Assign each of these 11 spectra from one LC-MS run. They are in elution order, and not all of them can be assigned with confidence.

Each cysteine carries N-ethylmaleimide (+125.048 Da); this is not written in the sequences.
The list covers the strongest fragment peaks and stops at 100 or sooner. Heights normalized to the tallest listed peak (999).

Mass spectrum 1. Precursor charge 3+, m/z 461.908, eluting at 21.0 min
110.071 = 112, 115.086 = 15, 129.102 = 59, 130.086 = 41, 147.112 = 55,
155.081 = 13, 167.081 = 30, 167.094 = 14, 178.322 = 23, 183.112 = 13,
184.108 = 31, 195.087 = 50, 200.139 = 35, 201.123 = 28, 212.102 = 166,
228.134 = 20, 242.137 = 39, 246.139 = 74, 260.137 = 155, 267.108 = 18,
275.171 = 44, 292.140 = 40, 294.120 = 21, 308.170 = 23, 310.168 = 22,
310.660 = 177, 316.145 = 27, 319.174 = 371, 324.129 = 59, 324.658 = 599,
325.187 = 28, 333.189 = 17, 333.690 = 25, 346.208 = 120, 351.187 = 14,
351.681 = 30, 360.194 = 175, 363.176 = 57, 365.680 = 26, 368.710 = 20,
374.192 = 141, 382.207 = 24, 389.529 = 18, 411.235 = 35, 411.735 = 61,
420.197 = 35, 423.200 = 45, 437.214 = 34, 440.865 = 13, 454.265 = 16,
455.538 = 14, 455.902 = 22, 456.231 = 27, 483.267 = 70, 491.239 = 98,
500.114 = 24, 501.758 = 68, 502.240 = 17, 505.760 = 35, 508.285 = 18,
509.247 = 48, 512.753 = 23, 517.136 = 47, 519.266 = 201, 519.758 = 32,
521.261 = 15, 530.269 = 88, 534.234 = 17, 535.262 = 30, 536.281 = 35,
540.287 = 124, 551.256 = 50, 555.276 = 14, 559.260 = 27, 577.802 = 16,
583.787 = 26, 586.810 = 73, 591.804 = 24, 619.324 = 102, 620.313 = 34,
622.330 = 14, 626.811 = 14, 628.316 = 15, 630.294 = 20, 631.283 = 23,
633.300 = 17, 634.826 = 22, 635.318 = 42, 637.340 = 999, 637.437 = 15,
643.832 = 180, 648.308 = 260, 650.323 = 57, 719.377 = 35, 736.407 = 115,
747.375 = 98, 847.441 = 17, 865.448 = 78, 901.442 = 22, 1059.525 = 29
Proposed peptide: PNIGHEVPGHAGAK, probability 0.99
Ion assignments:
110.07,H immonium
129.10,y1-H2O
130.09,y1-NH3
147.11,y1
155.08,int. PG
167.09,int. GH-CO
184.11,a2
195.09,int. GH
200.14,y2-H2O
201.12,y2-NH3
212.10,b2
228.13,int. NI
242.14,y5++
260.14,b5++
267.11,int. HE
275.17,y3
292.14,int. PGH
308.17,int. IGH
310.66,y7-NH3++
316.15,b6-NH3++
319.17,y7++
324.13,int. GHE
324.66,b6++
325.19,b3
346.21,y4
360.19,y8-NH3++
363.18,int. PGHA
365.68,b7-NH3++
368.71,y8++
374.19,b7++
382.21,b4
420.20,int. PGHAG
423.20,int. GHEV
437.21,int. IGHE
455.90,p-H2O+++
456.23,p-NH3+++
483.27,y5
501.76,y10++
502.24,b5-NH3
519.27,b5
519.76,b10++
521.26,y11-H2O++
530.27,y11++
540.29,y6
555.28,b11++
577.80,y12-H2O++
583.79,b12++
586.81,y12++
620.31,y7-NH3
630.29,b6-H2O
631.28,b6-NH3
634.83,y13-H2O++
635.32,y13-NH3++
637.34,y7
643.83,y13++
648.31,b6
719.38,y8-NH3
736.41,y8
747.38,b7
847.44,y9-H2O
865.45,y9
901.44,b9
1059.53,y11

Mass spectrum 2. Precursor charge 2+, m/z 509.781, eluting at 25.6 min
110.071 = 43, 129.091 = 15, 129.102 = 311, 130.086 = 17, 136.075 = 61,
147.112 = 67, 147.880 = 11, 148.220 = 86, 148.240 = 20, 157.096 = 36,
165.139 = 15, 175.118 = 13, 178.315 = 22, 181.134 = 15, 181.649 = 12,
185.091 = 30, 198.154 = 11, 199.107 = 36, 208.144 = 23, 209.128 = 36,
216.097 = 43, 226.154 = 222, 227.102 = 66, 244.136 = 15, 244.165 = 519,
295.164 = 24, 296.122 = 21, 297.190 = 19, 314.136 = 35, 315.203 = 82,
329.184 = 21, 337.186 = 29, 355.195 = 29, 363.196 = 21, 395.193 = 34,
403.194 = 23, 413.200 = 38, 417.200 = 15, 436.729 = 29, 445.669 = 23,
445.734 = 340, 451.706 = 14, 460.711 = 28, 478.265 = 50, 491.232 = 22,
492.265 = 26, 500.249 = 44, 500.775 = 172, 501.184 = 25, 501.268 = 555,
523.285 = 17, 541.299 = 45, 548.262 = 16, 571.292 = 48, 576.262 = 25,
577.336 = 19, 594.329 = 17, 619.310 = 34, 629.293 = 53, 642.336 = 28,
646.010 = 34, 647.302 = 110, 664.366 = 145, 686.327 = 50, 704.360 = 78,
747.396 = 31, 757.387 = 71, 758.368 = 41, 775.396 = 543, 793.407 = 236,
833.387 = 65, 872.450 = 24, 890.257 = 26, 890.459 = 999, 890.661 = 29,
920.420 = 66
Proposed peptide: KPESVYAPK, probability 0.99
Ion assignments:
129.10,y1-H2O
130.09,y1-NH3
136.08,Y immonium
147.11,y1
199.11,int. PE-CO
208.14,b2-H2O
209.13,b2-NH3
226.15,b2
227.10,int. PE
244.17,y2
296.12,int. PES-H2O
297.19,y3-H2O
314.14,int. PES
315.20,y3
337.19,b3-H2O
355.20,b3
413.20,int. PESV
436.73,b8++
445.73,y8++
478.27,y4
500.78,p-H2O++
501.27,p-NH3++
523.29,b5-H2O
541.30,b5
576.26,int. PESVY
577.34,y5
647.30,int. PESVYA
664.37,y6
704.36,b6
757.39,b7-H2O
758.37,b7-NH3
775.40,b7
793.41,y7
872.45,b8
890.46,y8

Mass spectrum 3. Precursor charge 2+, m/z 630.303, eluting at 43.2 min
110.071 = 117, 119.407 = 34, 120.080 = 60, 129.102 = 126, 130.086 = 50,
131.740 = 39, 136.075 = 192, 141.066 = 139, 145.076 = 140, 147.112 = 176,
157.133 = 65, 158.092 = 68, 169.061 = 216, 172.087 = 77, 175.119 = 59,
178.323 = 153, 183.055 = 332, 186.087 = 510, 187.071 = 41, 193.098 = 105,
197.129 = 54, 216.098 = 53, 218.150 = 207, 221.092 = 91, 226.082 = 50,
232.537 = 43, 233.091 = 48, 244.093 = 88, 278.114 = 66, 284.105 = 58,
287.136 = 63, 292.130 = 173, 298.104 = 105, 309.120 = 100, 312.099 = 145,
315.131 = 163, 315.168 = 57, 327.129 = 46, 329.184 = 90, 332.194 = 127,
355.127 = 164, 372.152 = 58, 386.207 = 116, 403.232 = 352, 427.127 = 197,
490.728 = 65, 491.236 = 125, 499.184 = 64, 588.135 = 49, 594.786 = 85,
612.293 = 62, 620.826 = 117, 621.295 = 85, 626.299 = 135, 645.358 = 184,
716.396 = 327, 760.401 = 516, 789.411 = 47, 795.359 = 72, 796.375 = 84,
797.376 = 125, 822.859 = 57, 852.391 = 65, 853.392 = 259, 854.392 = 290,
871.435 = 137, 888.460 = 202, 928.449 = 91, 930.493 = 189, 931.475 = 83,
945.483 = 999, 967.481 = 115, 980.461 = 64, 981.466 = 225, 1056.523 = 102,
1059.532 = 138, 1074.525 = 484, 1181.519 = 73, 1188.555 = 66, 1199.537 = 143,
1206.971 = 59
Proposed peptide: ANEGQD(-18.01)LFANAK, probability 0.85
Ion assignments:
120.08,F immonium
129.10,y1-H2O
130.09,y1-NH3
147.11,y1
158.09,a2
169.06,b2-NH3
186.09,b2
187.07,int. EG
216.10,int. NE-CO
218.15,y2
226.08,int. QD(-18.01)
244.09,int. NE
287.14,a3
298.10,b3-NH3
315.13,b3
315.17,y3-NH3
332.19,y3
355.13,b4-NH3
372.15,b4
386.21,y4-NH3
403.23,y4
594.79,y11++
621.30,p-H2O++
760.40,y7
871.44,y8-NH3
888.46,y8
928.45,y9-NH3
945.48,y9
1056.52,y10-H2O
1074.53,y10

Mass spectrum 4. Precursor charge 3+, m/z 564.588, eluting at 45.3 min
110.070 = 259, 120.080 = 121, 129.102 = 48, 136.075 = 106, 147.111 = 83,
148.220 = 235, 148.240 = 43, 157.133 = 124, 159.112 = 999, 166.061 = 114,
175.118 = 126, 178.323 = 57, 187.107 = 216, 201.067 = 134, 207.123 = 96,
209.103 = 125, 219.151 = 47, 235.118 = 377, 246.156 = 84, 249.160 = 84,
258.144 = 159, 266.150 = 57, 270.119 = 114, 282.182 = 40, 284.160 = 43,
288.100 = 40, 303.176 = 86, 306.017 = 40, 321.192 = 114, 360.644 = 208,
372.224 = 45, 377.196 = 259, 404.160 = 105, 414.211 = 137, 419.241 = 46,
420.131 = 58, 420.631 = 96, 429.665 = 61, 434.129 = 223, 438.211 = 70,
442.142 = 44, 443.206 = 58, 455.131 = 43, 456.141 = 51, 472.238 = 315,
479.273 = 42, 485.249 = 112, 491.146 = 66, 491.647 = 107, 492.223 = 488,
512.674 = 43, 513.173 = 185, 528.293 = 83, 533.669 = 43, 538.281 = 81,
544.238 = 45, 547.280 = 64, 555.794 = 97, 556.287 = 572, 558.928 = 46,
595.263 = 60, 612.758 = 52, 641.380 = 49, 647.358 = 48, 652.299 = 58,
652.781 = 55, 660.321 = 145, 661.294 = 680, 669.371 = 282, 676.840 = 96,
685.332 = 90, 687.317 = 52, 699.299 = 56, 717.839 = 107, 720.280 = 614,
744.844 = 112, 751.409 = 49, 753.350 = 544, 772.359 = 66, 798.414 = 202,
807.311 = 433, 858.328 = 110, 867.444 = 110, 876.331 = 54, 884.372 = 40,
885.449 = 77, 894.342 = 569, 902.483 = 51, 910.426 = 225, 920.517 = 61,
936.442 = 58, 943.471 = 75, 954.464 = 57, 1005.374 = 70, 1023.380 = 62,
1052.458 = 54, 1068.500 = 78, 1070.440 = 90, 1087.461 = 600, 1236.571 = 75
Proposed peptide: IYHAAIESSCDMAR, probability 0.99
Ion assignments:
110.07,H immonium
136.08,Y immonium
175.12,y1
246.16,y2
249.16,a2
360.64,y5++
377.20,y3
404.16,y6++
414.21,b3
443.21,int. YHAA
485.25,b4
492.22,y4
528.29,a5
538.28,b5-H2O
556.29,b5
641.38,a6
669.37,b6
699.30,y12-H2O++
720.28,y5
798.41,b7
807.31,y6
876.33,y7-H2O
885.45,b8
894.34,y7
954.46,b9-H2O
1005.37,y8-H2O
1023.38,y8

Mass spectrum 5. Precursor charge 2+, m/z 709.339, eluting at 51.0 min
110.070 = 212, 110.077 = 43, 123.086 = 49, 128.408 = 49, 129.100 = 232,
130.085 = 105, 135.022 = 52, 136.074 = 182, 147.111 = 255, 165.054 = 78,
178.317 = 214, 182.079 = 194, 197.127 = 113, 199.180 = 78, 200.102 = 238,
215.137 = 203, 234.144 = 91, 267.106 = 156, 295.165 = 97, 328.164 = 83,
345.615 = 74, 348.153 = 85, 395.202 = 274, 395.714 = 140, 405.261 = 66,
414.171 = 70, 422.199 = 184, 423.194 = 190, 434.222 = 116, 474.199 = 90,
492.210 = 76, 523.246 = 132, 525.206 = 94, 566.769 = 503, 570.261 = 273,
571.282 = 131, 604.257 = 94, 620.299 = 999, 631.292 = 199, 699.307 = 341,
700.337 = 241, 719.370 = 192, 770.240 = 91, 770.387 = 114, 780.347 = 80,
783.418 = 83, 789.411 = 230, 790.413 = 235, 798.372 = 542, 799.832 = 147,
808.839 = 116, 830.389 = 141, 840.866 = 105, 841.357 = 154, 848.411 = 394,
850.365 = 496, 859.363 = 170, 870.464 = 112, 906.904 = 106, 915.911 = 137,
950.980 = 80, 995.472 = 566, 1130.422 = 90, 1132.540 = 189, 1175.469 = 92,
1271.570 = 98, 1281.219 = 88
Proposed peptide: GVEHFEVPTGW(+31.99)K, probability 0.90
Ion assignments:
110.07,H immonium
129.10,a2
130.09,y1-NH3
147.11,y1
197.13,int. VP
267.11,int. EH
348.15,y2-NH3
395.20,a4
414.17,int. EHF
422.20,y3
423.19,b4
523.25,y4
566.77,y9++
570.26,b5
620.30,y5
631.29,y10++
699.31,b6
700.34,p-H2O++
719.37,y6
780.35,b7-H2O
798.37,b7
830.39,y7-H2O
848.41,y7
995.47,y8
1132.54,y9
1271.57,b11

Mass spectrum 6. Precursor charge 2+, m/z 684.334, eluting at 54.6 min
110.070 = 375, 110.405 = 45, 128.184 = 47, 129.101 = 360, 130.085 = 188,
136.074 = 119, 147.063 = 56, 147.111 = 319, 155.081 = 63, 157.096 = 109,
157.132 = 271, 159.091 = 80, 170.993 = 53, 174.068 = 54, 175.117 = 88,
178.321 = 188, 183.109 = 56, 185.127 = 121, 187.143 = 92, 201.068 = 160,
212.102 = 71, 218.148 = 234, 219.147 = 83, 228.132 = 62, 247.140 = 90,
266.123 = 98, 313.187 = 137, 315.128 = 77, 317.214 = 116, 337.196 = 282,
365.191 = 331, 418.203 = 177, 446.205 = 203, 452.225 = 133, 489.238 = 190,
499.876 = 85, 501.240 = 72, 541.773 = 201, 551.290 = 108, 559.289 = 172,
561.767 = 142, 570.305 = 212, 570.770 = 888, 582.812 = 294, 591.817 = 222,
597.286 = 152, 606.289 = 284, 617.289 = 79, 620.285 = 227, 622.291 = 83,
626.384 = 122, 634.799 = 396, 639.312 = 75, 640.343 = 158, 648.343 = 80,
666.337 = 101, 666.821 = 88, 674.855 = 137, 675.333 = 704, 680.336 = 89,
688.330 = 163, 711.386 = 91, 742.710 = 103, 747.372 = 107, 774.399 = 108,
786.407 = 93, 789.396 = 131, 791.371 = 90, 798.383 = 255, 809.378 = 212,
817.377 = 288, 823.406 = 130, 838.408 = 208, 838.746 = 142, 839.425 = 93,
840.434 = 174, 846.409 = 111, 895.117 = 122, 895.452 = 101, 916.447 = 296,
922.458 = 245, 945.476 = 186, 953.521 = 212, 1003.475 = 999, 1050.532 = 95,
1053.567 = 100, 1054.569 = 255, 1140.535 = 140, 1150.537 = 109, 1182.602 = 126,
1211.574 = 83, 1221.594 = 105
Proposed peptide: VGAHSVEELCAK, probability 0.99
Ion assignments:
110.07,H immonium
129.10,a2
130.09,y1-NH3
147.11,y1
157.10,b2
218.15,y2
228.13,b3
266.12,int. GAH
337.20,a4
365.19,b4
446.21,y3
452.23,b5
551.29,b6
559.29,y4
561.77,y9-H2O++
570.77,y9++
597.29,y10-H2O++
606.29,y10++
634.80,y11++
675.33,p-H2O++
680.34,b7
688.33,y5
791.37,b8-H2O
809.38,b8
817.38,y6
916.45,y7
922.46,b9
1003.48,y8
1140.54,y9
1150.54,b10
1211.57,y10

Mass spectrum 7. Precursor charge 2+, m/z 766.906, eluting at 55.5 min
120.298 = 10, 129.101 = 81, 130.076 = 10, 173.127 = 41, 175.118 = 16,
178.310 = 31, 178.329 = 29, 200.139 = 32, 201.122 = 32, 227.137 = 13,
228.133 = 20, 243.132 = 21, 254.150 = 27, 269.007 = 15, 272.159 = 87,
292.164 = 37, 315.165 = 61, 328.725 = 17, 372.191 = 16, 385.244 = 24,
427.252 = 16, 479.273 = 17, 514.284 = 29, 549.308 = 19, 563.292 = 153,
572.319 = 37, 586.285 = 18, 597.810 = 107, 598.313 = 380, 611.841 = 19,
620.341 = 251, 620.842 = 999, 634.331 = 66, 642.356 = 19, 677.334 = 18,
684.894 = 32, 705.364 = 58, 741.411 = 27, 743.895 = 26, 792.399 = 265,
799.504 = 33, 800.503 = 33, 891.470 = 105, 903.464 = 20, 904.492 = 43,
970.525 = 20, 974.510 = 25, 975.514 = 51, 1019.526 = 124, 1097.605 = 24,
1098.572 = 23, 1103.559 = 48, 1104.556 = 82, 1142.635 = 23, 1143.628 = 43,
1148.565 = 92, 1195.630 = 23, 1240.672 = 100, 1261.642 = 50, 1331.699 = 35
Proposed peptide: SALLEQVSAAPYQR, probability 0.99
Ion assignments:
175.12,y1
254.15,b3-H2O
272.16,b3
315.17,int. QVS
385.24,b4
427.25,int. ALLE
514.28,b5
563.29,y4
634.33,y5
642.36,b6
705.36,y6
741.41,b7
792.40,y7
891.47,y8
970.53,b10
1019.53,y9
1148.57,y10
1261.64,y11

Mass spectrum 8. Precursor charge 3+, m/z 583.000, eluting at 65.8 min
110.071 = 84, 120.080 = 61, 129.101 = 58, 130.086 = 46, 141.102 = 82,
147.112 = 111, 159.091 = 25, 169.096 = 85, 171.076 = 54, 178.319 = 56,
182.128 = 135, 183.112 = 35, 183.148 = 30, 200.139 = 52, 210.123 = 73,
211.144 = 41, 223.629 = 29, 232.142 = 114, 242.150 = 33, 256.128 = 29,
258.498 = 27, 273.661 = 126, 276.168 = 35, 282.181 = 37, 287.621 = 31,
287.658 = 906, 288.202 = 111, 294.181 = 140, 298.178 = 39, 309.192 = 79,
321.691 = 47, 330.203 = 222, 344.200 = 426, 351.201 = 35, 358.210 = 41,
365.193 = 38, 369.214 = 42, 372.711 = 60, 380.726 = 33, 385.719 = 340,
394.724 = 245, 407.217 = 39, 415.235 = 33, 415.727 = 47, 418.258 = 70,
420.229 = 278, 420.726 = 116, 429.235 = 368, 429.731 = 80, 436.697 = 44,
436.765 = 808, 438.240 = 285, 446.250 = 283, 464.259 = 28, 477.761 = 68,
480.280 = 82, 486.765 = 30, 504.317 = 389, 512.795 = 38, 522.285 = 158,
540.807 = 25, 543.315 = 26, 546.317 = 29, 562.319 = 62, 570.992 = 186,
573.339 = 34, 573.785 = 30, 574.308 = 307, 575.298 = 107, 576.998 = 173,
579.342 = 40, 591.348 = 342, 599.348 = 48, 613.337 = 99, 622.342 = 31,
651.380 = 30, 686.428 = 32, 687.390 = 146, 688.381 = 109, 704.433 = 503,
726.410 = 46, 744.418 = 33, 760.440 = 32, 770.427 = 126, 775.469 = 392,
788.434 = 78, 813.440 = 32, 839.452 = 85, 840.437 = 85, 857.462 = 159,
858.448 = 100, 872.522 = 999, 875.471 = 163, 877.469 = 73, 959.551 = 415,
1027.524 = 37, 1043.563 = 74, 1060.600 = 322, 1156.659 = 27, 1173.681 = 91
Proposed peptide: no peptide assigned

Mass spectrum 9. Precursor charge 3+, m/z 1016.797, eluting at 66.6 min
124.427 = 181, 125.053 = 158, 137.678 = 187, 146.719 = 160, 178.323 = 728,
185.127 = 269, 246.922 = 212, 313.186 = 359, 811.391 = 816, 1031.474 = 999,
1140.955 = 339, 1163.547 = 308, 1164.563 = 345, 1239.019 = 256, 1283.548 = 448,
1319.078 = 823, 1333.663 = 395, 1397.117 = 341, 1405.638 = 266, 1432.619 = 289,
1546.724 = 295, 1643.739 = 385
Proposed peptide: LAAGVAADVGHCNTPSTCVGYGPEND(-18.01)GLK, probability 0.20 or LAAGVAADVGHCNTPSTCVGYGPE(-18.01)NDGLK, probability 0.15
The peaks do not settle the modification site.
Ion assignments, assuming the first:
185.13,b2
313.19,b4
811.39,y8
1031.47,y10
1239.02,y22-H2O++
1283.55,y23++
1319.08,y24++
1397.12,y26++
1405.64,b14
1432.62,y27++
1643.74,y15

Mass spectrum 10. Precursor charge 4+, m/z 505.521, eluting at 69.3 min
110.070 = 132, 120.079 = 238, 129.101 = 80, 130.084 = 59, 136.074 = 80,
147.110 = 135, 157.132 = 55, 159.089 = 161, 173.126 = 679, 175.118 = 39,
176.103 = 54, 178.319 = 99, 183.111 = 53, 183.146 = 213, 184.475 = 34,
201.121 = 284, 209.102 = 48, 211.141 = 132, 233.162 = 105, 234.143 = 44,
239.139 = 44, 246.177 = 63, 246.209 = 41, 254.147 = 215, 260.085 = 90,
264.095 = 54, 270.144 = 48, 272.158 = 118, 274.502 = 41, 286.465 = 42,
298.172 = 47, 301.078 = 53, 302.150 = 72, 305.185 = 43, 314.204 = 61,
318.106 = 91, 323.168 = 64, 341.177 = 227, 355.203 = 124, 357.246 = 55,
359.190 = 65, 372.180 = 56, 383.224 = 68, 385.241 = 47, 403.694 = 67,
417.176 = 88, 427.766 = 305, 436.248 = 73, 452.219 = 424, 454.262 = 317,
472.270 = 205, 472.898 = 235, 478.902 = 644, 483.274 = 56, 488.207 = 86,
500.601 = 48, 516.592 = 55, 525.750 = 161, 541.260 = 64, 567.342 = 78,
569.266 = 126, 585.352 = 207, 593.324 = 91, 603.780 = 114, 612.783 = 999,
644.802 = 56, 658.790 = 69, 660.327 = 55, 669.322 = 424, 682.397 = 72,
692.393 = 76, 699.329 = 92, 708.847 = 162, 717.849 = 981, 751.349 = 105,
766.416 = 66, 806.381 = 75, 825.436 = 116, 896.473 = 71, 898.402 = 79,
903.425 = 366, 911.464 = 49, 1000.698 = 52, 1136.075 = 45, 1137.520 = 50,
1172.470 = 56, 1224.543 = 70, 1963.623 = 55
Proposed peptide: SLISALPLSSFPHQADAHK, probability 0.99
Ion assignments:
110.07,H immonium
120.08,F immonium
129.10,y1-H2O
130.08,y1-NH3
147.11,y1
173.13,a2
183.11,b2-H2O
183.15,int. LP-CO
201.12,b2
209.10,int. AH
211.14,int. LP
254.15,int. ISA-H2O
272.16,int. ISA
298.17,int. PLS
314.20,b3
355.20,y3
383.22,b4-H2O
385.24,int. LISA
403.69,y7++
452.22,y8++
454.26,b5-H2O
472.27,b5
478.90,y13+++
516.59,y14+++
525.75,y9++
541.26,y5
567.34,b6-H2O
569.27,y10++
585.35,b6
603.78,y11-H2O++
612.78,y11++
669.32,y6
682.40,b7
708.85,y13-H2O++
717.85,y13++
806.38,y7
903.43,y8
1137.52,y10

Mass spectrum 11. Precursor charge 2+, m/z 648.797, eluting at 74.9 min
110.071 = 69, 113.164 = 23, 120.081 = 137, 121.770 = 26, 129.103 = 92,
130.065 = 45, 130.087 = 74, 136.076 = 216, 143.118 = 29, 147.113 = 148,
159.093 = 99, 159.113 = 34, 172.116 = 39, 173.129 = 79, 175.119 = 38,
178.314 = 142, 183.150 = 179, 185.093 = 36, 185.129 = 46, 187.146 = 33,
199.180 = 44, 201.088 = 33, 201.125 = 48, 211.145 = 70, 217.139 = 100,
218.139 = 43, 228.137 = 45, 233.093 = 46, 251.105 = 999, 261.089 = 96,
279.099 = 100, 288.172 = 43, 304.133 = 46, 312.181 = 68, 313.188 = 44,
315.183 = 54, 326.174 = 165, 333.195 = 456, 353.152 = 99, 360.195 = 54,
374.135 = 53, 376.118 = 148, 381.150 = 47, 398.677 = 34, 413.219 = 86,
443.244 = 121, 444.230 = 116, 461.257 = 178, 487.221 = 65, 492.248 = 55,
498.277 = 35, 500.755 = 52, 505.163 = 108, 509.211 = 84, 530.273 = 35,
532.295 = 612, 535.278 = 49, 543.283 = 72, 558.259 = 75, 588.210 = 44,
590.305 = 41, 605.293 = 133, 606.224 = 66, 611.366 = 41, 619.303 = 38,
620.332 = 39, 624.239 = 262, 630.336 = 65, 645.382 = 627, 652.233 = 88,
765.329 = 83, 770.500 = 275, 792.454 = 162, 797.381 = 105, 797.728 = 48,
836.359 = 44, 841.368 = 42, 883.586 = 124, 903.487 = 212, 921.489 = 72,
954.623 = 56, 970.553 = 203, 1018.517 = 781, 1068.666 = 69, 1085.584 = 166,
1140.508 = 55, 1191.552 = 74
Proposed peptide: DYD(-18.01)EFLAQWK, probability 0.85
Ion assignments:
120.08,F immonium
129.10,y1-H2O
130.09,y1-NH3
136.08,Y immonium
147.11,y1
159.09,W immonium
185.13,int. LA
251.11,a2
261.09,b2-H2O
279.10,b2
313.19,int. LAQ
315.18,y2-H2O
333.20,y2
376.12,b3
443.24,y3-H2O
444.23,y3-NH3
461.26,y3
487.22,int. D(-18.01)EFL
500.76,y8-H2O++
505.16,b4
532.30,y4
624.24,a5
645.38,y5
652.23,b5
765.33,b6
792.45,y6
836.36,b7
903.49,y7-H2O
921.49,y7
1018.52,y8

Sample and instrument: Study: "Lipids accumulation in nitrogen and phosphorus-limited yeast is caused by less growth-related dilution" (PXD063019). Organisms in this study: Yarrowia lipolytica and Rhodotorula toruloides. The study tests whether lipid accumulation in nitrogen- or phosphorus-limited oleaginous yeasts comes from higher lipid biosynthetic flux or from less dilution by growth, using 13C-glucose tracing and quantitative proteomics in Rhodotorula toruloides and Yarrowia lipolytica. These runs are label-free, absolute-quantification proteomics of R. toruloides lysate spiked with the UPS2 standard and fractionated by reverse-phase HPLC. Recorded for this sample: strain: IFO0880; material: cells; method: label-free data-dependent acquisition, Orbitrap Fusion Lumos. The enzyme used for digestion was trypsin. The spectra were recorded with HCD fragmentation.